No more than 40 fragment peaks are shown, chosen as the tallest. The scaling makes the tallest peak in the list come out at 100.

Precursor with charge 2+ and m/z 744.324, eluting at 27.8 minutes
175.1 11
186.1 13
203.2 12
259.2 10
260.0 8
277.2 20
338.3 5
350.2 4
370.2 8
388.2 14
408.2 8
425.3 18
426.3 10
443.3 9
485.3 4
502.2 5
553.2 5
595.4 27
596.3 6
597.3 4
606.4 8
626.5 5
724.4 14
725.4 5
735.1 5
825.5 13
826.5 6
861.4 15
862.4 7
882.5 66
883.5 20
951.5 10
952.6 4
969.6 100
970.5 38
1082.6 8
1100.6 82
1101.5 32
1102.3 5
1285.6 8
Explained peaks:
y9: 969.6
y10: 1100.6
y8: 882.5
y9 M+1: 970.5
y10 M+1: 1101.5
y5: 595.4
y8 M+1: 883.5
y3: 425.3
y6: 724.4
b4: 388.2
b2-NH3: 186.1
y7: 825.5
b2: 203.2
a2 or y1: 175.1
y9-H2O: 951.5
y12: 1285.6
y10-H2O: 1082.6
y3-NH3: 408.2
b4-H2O: 370.2
y7 M+1: 826.5
y5 M+1: 596.3
y6 M+1: 725.4
y2: 338.3
b5-NH3: 502.2
y9++: 485.3
y9-H2O M+1: 952.6
Call: SDGQMSGTEGLSYR 99%
Modifications: none; Bond coverage: 9 of 13; Observed mass: 1486.633 Da; Stretches of unproven order: S1-D2, G3-Q4, G10-L11, Y13-R14

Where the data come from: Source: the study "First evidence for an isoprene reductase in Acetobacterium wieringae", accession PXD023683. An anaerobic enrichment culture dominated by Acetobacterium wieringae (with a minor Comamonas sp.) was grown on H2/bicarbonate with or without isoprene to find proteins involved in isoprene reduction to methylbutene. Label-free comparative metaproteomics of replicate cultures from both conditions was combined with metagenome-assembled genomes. Conditions of this sample: organism: enrichment culture (Acetobacterium wieringae and Comamonas sp.); material: cells; medium: H2/bicarbonate minimal medium; treatment: isoprene; time: 10 days. Protease used: trypsin. Peptides were fragmented with HCD and the spectra were recorded on Orbitrap Fusion Lumos. Fragments were measured at unit resolution, so match them within 0.5 m/z.